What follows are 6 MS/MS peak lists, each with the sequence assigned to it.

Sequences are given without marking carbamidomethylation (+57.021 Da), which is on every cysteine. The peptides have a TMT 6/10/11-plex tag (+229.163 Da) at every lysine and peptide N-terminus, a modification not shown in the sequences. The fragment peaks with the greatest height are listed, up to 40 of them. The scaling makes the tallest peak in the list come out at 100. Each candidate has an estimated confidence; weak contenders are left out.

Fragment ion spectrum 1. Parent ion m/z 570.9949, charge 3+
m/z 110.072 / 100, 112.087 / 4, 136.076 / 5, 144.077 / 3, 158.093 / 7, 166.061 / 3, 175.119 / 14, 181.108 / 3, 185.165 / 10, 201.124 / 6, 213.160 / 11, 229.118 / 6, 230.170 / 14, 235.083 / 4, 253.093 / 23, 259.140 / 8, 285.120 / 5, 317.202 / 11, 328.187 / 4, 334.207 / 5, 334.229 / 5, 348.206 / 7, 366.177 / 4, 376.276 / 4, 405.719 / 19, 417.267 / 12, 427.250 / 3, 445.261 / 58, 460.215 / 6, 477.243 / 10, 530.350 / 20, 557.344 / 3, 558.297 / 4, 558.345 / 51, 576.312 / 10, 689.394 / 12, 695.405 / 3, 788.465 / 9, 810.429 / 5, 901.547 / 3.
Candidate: SQIHDIVLVGGSTR - 99%
Mods: only the fixed ones
Chemical formula: C71[13C]4H128N21[15N]O23
Precursor neutral mass: 1709.963 Da
Interpreted peaks:
m/z 110.072 / 100 <H immonium>, 112.087 / 4 <R-NH3 immonium>, 136.076 / 5 <unknown>, 144.077 / 3 <unknown>, 158.093 / 7 <y1-NH3>, 166.061 / 3 <unknown>, 175.119 / 14 <y1>, 181.108 / 3 <unknown>, 185.165 / 10 <internal-IV-CO>, 201.124 / 6 <internal-DI-CO>, 213.160 / 11 <internal-IV>, 229.118 / 6 <internal-DI>, 230.170 / 14 <whole tag>, 235.083 / 4 <unknown>, 253.093 / 23 <internal-HD>, 259.140 / 8 <y2-NH3>, 285.120 / 5 <unknown>, 317.202 / 11 <b1>, 328.187 / 4 <internal-DIV>, 334.207 / 5 <unknown>, 334.229 / 5 <unknown>, 348.206 / 7 <b4 2+>, 366.177 / 4 <internal-IHD>, 376.276 / 4 <unknown>, 405.719 / 19 <b5 2+>, 417.267 / 12 <a2>, 427.250 / 3 <b2-H2O>, 445.261 / 58 <b2>, 460.215 / 6 <y5-NH3>, 477.243 / 10 <y5>, 530.350 / 20 <a3>, 557.344 / 3 <unknown>, 558.297 / 4 <y6-H2O>, 558.345 / 51 <b3>, 576.312 / 10 <y6>, 689.394 / 12 <y7>, 695.405 / 3 <b4>, 788.465 / 9 <y8>, 810.429 / 5 <b5>, 901.547 / 3 <y9>.

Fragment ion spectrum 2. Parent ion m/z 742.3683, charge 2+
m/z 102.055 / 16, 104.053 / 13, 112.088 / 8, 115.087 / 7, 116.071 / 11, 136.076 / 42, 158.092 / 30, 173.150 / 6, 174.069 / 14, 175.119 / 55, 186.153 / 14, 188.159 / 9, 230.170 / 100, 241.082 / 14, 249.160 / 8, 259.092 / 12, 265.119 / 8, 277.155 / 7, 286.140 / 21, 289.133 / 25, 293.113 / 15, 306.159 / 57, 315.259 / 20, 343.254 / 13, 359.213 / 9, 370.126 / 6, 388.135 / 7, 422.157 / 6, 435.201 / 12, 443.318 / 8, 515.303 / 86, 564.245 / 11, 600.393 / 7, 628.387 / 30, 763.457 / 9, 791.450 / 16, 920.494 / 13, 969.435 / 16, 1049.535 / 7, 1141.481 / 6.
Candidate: LGDLYEEEMR - 99%
Mods: only the fixed ones
Chemical formula: C61[13C]4H103N14[15N]O22S
Precursor neutral mass: 1482.722 Da
Interpreted peaks:
m/z 102.055 / 16 <E immonium>, 104.053 / 13 <M immonium>, 112.088 / 8 <R-NH3 immonium>, 115.087 / 7 <unknown>, 116.071 / 11 <unknown>, 136.076 / 42 <Y immonium>, 158.092 / 30 <y1-NH3>, 173.150 / 6 <unknown>, 174.069 / 14 <unknown>, 175.119 / 55 <y1>, 186.153 / 14 <unknown>, 188.159 / 9 <unknown>, 230.170 / 100 <whole tag>, 241.082 / 14 <internal-EE-H2O>, 249.160 / 8 <internal-LY-CO>, 259.092 / 12 <internal-EE>, 265.119 / 8 <internal-YE-CO>, 277.155 / 7 <internal-LY>, 286.140 / 21 <internal-GDL>, 289.133 / 25 <y2-NH3>, 293.113 / 15 <internal-YE>, 306.159 / 57 <y2>, 315.259 / 20 <a1>, 343.254 / 13 <b1>, 359.213 / 9 <unknown>, 370.126 / 6 <internal-EEE-H2O>, 388.135 / 7 <internal-EEE>, 422.157 / 6 <internal-YEE>, 435.201 / 12 <y3>, 443.318 / 8 <unknown>, 515.303 / 86 <b3>, 564.245 / 11 <y4>, 600.393 / 7 <a4>, 628.387 / 30 <b4>, 763.457 / 9 <a5>, 791.450 / 16 <b5>, 920.494 / 13 <b6>, 969.435 / 16 <y7>, 1049.535 / 7 <b7>, 1141.481 / 6 <y9>.

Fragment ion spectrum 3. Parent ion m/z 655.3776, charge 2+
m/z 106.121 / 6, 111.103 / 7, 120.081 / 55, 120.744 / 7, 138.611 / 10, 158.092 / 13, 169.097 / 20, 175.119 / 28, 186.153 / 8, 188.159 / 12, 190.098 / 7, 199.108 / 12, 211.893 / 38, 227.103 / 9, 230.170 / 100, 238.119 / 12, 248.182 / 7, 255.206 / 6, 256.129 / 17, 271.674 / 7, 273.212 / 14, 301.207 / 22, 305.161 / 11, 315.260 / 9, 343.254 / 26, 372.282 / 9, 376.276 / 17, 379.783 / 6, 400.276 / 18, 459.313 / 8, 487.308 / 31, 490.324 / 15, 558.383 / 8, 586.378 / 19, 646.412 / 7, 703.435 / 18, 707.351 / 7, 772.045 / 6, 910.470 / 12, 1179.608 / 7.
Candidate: AVSVPASFFR - 98%
Mods: only the fixed ones
Chemical formula: C59[13C]4H97N14[15N]O15
Precursor neutral mass: 1308.741 Da
Interpreted peaks:
m/z 106.121 / 6 <unknown>, 111.103 / 7 <unknown>, 120.081 / 55 <F immonium>, 120.744 / 7 <unknown>, 138.611 / 10 <unknown>, 158.092 / 13 <y1-NH3>, 169.097 / 20 <unknown>, 175.119 / 28 <y1>, 186.153 / 8 <unknown>, 188.159 / 12 <unknown>, 190.098 / 7 <unknown>, 199.108 / 12 <unknown>, 211.893 / 38 <unknown>, 227.103 / 9 <unknown>, 230.170 / 100 <whole tag>, 238.119 / 12 <internal-PAS-H2O>, 248.182 / 7 <unknown>, 255.206 / 6 <unknown>, 256.129 / 17 <internal-PAS>, 271.674 / 7 <unknown>, 273.212 / 14 <a1>, 301.207 / 22 <b1>, 305.161 / 11 <y2-NH3>, 315.260 / 9 <unknown>, 343.254 / 26 <unknown>, 372.282 / 9 <a2>, 376.276 / 17 <unknown>, 379.783 / 6 <unknown>, 400.276 / 18 <b2>, 459.313 / 8 <a3>, 487.308 / 31 <b3>, 490.324 / 15 <unknown>, 558.383 / 8 <a4>, 586.378 / 19 <b4>, 646.412 / 7 <unknown>, 703.435 / 18 <unknown>, 707.351 / 7 <y6-NH3>, 772.045 / 6 <unknown>, 910.470 / 12 <y8>, 1179.608 / 7 <unknown>.

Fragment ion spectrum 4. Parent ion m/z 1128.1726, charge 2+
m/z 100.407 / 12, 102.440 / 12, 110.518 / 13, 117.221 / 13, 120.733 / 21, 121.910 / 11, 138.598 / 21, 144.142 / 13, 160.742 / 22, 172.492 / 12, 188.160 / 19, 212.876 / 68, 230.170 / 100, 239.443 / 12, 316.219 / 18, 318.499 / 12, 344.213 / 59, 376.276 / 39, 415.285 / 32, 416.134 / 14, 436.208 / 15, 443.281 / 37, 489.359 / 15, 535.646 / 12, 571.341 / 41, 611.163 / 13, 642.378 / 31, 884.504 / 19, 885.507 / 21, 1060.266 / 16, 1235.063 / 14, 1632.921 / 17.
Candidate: NVQALEIELQSQLALK - 90%
Mods: only the fixed ones
Chemical formula: C95[13C]8H177N23[15N]2O30
Precursor neutral mass: 2254.331 Da
Interpreted peaks:
m/z 100.407 / 12 <unknown>, 102.440 / 12 <unknown>, 110.518 / 13 <unknown>, 117.221 / 13 <unknown>, 120.733 / 21 <unknown>, 121.910 / 11 <unknown>, 138.598 / 21 <unknown>, 144.142 / 13 <unknown>, 160.742 / 22 <unknown>, 172.492 / 12 <unknown>, 188.160 / 19 <unknown>, 212.876 / 68 <unknown>, 230.170 / 100 <whole tag>, 239.443 / 12 <unknown>, 316.219 / 18 <a1>, 318.499 / 12 <unknown>, 344.213 / 59 <b1>, 376.276 / 39 <y1>, 415.285 / 32 <a2>, 416.134 / 14 <unknown>, 436.208 / 15 <unknown>, 443.281 / 37 <b2>, 489.359 / 15 <y2>, 535.646 / 12 <unknown>, 571.341 / 41 <b3>, 611.163 / 13 <unknown>, 642.378 / 31 <b4>, 884.504 / 19 <b6>, 885.507 / 21 <unknown>, 1060.266 / 16 <unknown>, 1235.063 / 14 <unknown>, 1632.921 / 17 <unknown>.

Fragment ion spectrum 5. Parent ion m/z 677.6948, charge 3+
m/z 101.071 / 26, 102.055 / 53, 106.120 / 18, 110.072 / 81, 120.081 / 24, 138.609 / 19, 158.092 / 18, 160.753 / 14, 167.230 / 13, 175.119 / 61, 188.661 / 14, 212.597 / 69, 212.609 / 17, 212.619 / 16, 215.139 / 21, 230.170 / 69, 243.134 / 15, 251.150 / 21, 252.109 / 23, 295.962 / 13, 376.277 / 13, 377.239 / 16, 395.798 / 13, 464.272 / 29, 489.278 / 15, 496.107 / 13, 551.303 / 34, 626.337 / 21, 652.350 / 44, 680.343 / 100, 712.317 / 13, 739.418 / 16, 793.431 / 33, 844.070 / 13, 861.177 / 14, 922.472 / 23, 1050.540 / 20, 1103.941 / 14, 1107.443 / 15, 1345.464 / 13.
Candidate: FSSELEQIELHNSIR - 99%
Mods: only the fixed ones
Chemical formula: C86[13C]4H144N23[15N]O29
Precursor neutral mass: 2030.063 Da
Interpreted peaks:
m/z 101.071 / 26 <Q immonium>, 102.055 / 53 <E immonium>, 106.120 / 18 <unknown>, 110.072 / 81 <H immonium>, 120.081 / 24 <F immonium>, 138.609 / 19 <unknown>, 158.092 / 18 <y1-NH3>, 160.753 / 14 <unknown>, 167.230 / 13 <unknown>, 175.119 / 61 <y1>, 188.661 / 14 <unknown>, 212.597 / 69 <unknown>, 212.609 / 17 <unknown>, 212.619 / 16 <unknown>, 215.139 / 21 <internal-EL-CO>, 230.170 / 69 <whole tag>, 243.134 / 15 <internal-EL>, 251.150 / 21 <internal-LH>, 252.109 / 23 <internal-HN>, 295.962 / 13 <unknown>, 376.277 / 13 <unknown>, 377.239 / 16 <b1>, 395.798 / 13 <unknown>, 464.272 / 29 <b2>, 489.278 / 15 <y4>, 496.107 / 13 <unknown>, 551.303 / 34 <b3>, 626.337 / 21 <y5>, 652.350 / 44 <a4>, 680.343 / 100 <b4>, 712.317 / 13 <unknown>, 739.418 / 16 <y6>, 793.431 / 33 <b5>, 844.070 / 13 <unknown>, 861.177 / 14 <unknown>, 922.472 / 23 <b6>, 1050.540 / 20 <b7>, 1103.941 / 14 <unknown>, 1107.443 / 15 <unknown>, 1345.464 / 13 <unknown>.

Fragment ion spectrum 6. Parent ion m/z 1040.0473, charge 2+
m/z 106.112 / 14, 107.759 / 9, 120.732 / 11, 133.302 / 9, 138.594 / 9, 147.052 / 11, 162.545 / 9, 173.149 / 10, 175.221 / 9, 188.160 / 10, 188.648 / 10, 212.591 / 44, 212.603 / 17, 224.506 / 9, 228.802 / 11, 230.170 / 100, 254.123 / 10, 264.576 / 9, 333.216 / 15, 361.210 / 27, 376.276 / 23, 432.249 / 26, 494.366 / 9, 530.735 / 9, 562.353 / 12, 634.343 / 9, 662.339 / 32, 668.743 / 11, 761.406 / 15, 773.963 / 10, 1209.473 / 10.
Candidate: MATEVAADALGEEWK - 90%
Mods: only the fixed ones
Chemical formula: C86[13C]8H149N19[15N]2O29S
Precursor neutral mass: 2078.080 Da
Interpreted peaks:
m/z 106.112 / 14 <unknown>, 107.759 / 9 <unknown>, 120.732 / 11 <unknown>, 133.302 / 9 <unknown>, 138.594 / 9 <unknown>, 147.052 / 11 <unknown>, 162.545 / 9 <unknown>, 173.149 / 10 <unknown>, 175.221 / 9 <unknown>, 188.160 / 10 <unknown>, 188.648 / 10 <unknown>, 212.591 / 44 <unknown>, 212.603 / 17 <unknown>, 224.506 / 9 <unknown>, 228.802 / 11 <unknown>, 230.170 / 100 <whole tag>, 254.123 / 10 <unknown>, 264.576 / 9 <unknown>, 333.216 / 15 <a1>, 361.210 / 27 <b1>, 376.276 / 23 <y1>, 432.249 / 26 <b2>, 494.366 / 9 <unknown>, 530.735 / 9 <unknown>, 562.353 / 12 <y2>, 634.343 / 9 <a4>, 662.339 / 32 <b4>, 668.743 / 11 <unknown>, 761.406 / 15 <b5>, 773.963 / 10 <unknown>, 1209.473 / 10 <unknown>.

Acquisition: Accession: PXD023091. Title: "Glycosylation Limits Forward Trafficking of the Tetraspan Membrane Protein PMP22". Species sampled: Homo sapiens. The study asks how N-glycosylation and ER quality control factors limit plasma membrane trafficking of PMP22 and its Charcot-Marie-Tooth disease variants. Myc-tagged wild type, glycosylation-deficient N41Q and unstable L16P PMP22 were expressed in HEK293 cells and co-immunoprecipitated with anti-myc beads; interacting proteins were quantified by TMT 6-plex against mock (untagged) controls. Conditions of this sample: strain: HEK293; material: cell lysate; treatment: anti-myc co-immunoprecipitation (PMP22 bait); extract: anti-myc immunoprecipitate; method: TMT 6-plex, MudPIT LC-MS/MS. The enzyme used for digestion was trypsin. Acquired with HCD fragmentation.